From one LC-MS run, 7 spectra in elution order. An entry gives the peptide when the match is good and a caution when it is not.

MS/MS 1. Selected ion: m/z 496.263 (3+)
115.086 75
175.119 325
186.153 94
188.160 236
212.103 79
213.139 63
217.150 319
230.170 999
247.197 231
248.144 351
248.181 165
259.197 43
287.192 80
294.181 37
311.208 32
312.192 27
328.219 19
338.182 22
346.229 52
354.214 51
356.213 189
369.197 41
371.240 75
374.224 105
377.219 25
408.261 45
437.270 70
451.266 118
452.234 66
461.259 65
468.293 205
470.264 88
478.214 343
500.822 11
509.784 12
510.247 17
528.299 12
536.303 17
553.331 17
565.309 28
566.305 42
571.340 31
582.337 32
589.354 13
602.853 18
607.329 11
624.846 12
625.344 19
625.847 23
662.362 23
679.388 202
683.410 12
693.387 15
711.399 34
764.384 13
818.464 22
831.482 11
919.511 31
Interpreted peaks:
175.119	y1
230.170	whole tag
259.197	a1
287.192	b1
294.181	internal PPV
354.214	y3-NH3
356.213	b2-H3PO4
371.240	y3
451.266	y4-NH3
461.259	b7-H3PO4++
468.293	y4
509.784	b8-H3PO4++
510.247	b7++
565.309	y5-NH3
566.305	internal PTRPN
582.337	y5
662.362	y6-NH3
679.388	y6
818.464	y7-NH3
919.511	y8-NH3
Possible peptides:
  (+229.16)-GS(+79.97)PTRPNPPVR	70%
  (+229.16)-GSPT(+79.97)RPNPPVR	30%
Positional isomers that this scan does not fully resolve.
Protein match: Dihydropyrimidinase-related protein 3 (DPYSL3, Q14195) | Taxon: Homo sapiens | Neutral mass: 1485.767 Da

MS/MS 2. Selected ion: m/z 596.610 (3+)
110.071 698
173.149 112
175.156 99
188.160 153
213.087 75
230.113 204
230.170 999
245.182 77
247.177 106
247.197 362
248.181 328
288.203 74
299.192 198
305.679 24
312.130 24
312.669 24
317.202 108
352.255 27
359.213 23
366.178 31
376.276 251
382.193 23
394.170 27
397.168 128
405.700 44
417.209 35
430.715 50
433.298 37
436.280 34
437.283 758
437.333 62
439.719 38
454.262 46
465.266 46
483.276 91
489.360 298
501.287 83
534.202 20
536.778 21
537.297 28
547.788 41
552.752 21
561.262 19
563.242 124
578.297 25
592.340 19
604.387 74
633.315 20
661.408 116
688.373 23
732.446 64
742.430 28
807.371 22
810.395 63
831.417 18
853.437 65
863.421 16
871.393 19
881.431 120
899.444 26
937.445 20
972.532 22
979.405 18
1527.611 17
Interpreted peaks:
110.071	immonium H
230.170	whole tag
245.182	y2++
376.276	y1
394.170	b5-H3PO4++
397.168	b1
483.276	b3-H3PO4
489.360	y2
563.242	b3-H2O
604.387	y3
661.408	y4
732.446	y5
972.532	y8-H3PO4
Possible peptides:
  (+229.16)-S(+79.97)PSHS(+79.97)GNAGDLK(+229.16)	85%
  (+229.16)-S(+79.97)PS(+79.97)HSGNAGDLK(+229.16)	10%
Positional isomers that this scan does not fully resolve.
Mods: a TMT 6/10/11-plex tag on the N-terminus, phosphorylation on S1, phosphorylation on S5 and a TMT 6/10/11-plex tag on K12 | Chemical formula: C63[13C]8H118N18[15N]2O29P2 | Protein match: Protein bicaudal C homolog 1 (BICC1, Q9H694) | Taxon: Homo sapiens | Neutral mass: 1786.808 Da

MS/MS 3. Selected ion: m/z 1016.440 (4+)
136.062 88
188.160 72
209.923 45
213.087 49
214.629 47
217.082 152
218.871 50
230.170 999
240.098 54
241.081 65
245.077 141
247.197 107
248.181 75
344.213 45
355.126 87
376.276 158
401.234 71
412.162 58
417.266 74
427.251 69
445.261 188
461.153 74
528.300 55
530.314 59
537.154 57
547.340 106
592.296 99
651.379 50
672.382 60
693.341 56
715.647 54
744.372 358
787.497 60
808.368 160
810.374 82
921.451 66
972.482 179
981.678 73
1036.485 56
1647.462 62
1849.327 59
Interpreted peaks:
230.170	whole tag
344.213	b2
376.276	y1
417.266	a3
427.251	b3-H2O
445.261	b3
461.153	internal EDES
528.300	b4-CH4SO
530.314	y3-NH3
547.340	y3
592.296	b4
693.341	b5
744.372	b6-CH4SO
808.368	b6
921.451	b7
972.482	b8-CH4SO
1036.485	b8
Possible peptides:
  (+229.16)-GGTM(+15.99)TDLDEQEDESM(+15.99)ETTGK(+229.16)DEDENS(+79.97)TGNK(+229.16)	30%
  (+229.16)-GGTM(+15.99)TDLDEQEDES(+79.97)M(+15.99)ETTGK(+229.16)DEDENSTGNK(+229.16)	20%
  (+229.16)-GGTM(+15.99)TDLDEQEDESM(+15.99)ET(+79.97)TGK(+229.16)DEDENSTGNK(+229.16)	15%
  (+229.16)-GGTM(+15.99)TDLDEQEDESM(+15.99)ETT(+79.97)GK(+229.16)DEDENSTGNK(+229.16)	10%
  none of these	25%
Positional isomers that this scan does not fully resolve.
Neutral mass: 4061.731 Da

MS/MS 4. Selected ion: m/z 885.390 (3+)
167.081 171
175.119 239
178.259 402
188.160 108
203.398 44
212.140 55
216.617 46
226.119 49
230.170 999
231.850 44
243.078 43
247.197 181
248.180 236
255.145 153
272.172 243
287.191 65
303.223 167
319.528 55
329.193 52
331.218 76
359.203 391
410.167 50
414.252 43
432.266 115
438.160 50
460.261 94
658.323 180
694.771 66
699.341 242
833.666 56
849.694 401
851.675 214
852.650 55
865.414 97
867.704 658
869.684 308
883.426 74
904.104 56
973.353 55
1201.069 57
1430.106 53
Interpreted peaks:
175.119	y1
230.170	whole tag
255.145	y2-NH3
272.172	y2
303.223	a1
331.218	b1
359.203	y3
432.266	a2
460.261	b2
658.323	b4-CH4SO
699.341	y6
865.414	y8-H2O
883.426	y8
Possible peptides:
  (+229.16)-TEM(+15.99)DK(+229.16)S(+79.97)PFNS(+79.97)PSPQDSPR	70%
  (+229.16)-TEM(+15.99)DK(+229.16)SPFNS(+79.97)PS(+79.97)PQDSPR	15%
  (+229.16)-TEM(+15.99)DK(+229.16)S(+79.97)PFNSPS(+79.97)PQDSPR	5%
Positional isomers that this scan does not fully resolve.
Protein match: Nuclear factor 1 C-type (NFIC, P08651) | Taxon: Homo sapiens | Neutral mass: 2653.148 Da

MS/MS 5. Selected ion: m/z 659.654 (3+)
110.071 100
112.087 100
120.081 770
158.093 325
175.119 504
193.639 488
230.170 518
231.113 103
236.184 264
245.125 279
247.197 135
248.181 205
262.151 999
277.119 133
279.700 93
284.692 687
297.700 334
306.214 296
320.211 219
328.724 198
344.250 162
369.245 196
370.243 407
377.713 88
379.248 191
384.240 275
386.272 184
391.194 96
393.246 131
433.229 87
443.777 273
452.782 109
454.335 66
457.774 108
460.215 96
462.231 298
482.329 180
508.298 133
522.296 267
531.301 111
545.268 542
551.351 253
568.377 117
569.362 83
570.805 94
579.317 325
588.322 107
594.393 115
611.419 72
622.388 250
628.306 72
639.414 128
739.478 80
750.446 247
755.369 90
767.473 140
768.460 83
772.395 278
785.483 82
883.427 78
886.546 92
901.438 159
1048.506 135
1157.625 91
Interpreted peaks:
112.087	immonium R-NH3
120.081	immonium F
158.093	y1-NH3
175.119	y1
193.639	b1++
230.170	whole tag
245.125	y2-NH3
262.151	y2
277.119	internal FE
284.692	b3-H3PO4++
320.211	b4-H3PO4++
384.240	b5-H3PO4++
386.272	b1
391.194	y3
433.229	b5++
457.774	b6-H3PO4++
462.231	y4
482.329	b2-NH3
522.296	b7-H3PO4++
545.268	y5-CH4SO
568.377	b3-H3PO4
579.317	b8-H3PO4++
628.306	b8++
639.414	b4-H3PO4
767.473	b5-H3PO4
772.395	y7-CH4SO
901.438	y8-CH4SO
1048.506	y9-CH4SO
1157.625	b8-H3PO4
Possible peptides:
  (+229.16)-RLS(+79.97)AQFENLM(+15.99)AESR	99%
Mods: a TMT 6/10/11-plex tag on the N-terminus, phosphorylation on S3 and oxidation on M10 | Chemical formula: C77[13C]4H135N23[15N]O29PS | Protein match: Syncoilin (SYNC, Q9H7C4) | Taxon: Homo sapiens | Neutral mass: 1975.940 Da

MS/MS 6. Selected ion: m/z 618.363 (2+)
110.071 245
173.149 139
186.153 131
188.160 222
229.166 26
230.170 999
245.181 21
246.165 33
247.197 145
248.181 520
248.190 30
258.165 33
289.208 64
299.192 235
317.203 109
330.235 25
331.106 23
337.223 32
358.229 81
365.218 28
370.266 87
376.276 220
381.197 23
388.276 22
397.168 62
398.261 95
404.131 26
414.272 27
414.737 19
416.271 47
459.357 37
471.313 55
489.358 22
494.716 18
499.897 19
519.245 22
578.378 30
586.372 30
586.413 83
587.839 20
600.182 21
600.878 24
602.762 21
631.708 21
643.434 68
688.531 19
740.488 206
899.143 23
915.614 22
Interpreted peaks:
230.170	whole tag
376.276	y1
397.168	b1
398.261	b2-H3PO4
489.358	y2
586.413	y3
643.434	y4
740.488	y5
Possible peptides:
  (+229.16)-S(+79.97)VPGPLK(+229.16)	99%
Mods: a TMT 6/10/11-plex tag on the N-terminus, phosphorylation on S1 and a TMT 6/10/11-plex tag on K7 | Chemical formula: C48[13C]8H97N10[15N]2O16P | Protein match: Serine/threonine-protein kinase 4 (STK4, Q13043) | Taxon: Homo sapiens | Neutral mass: 1234.711 Da

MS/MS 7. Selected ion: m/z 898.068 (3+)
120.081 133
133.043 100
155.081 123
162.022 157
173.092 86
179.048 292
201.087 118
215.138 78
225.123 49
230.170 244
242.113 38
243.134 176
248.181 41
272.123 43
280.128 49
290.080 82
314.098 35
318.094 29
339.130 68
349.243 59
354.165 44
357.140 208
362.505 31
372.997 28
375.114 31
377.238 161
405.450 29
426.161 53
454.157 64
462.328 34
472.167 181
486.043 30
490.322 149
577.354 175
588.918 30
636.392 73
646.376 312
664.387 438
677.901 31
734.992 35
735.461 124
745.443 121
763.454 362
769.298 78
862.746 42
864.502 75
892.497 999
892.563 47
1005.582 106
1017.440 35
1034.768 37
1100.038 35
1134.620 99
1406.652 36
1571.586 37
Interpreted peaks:
120.081	immonium F
133.043	immonium C(cam)
155.081	internal PG
173.092	internal EA-CO
179.048	y1
201.087	internal EA
215.138	internal EL-CO
225.123	internal EL-H2O
230.170	whole tag
242.113	internal PGS
243.134	internal EL
272.123	internal EAA
290.080	y2-H2O
318.094	internal SDD
349.243	a1
357.140	internal PGSD
375.114	internal GSDD
377.238	b1
462.328	a2
472.167	internal PGSDD
490.322	b2
577.354	b3
636.392	a4
646.376	b4-H2O
664.387	b4
735.461	a5
745.443	b5-H2O
763.454	b5
864.502	a6
892.497	b6
1005.582	b7
1134.620	b8
Possible peptides:
  (+229.16)-FLSSVELEAAELPGSDDLS(+79.97)DEC(+57.02)	50%
  (+229.16)-FLSSVELEAAELPGS(+79.97)DDLSDEC(+57.02)	40%
Positional isomers that this scan does not fully resolve.
Protein match: Refilin-B (RFLNB, Q8N5W9) | Taxon: Homo sapiens | Neutral mass: 2691.182 Da

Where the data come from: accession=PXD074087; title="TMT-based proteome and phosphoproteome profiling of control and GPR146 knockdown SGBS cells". Species: Homo sapiens. The study asks how the orphan receptor GPR146 shapes protein abundance and phosphorylation signalling in human SGBS preadipocytes. Control and GPR146 knockdown cells (three replicates each) were multiplexed with TMT6plex and analysed as total proteome input and as TiO2-enriched phosphopeptides, each fractionated by high-pH reversed phase. Experimental condition: strain: SGBS; material: preadipocyte cells; extract: TiO2-enriched phosphopeptides; multiplexed conditions: control and GPR146 knockdown, 3 replicates each. The peptides come from proteins digested with trypsin. MS instrument: Orbitrap Fusion Lumos | fragmentation: HCD.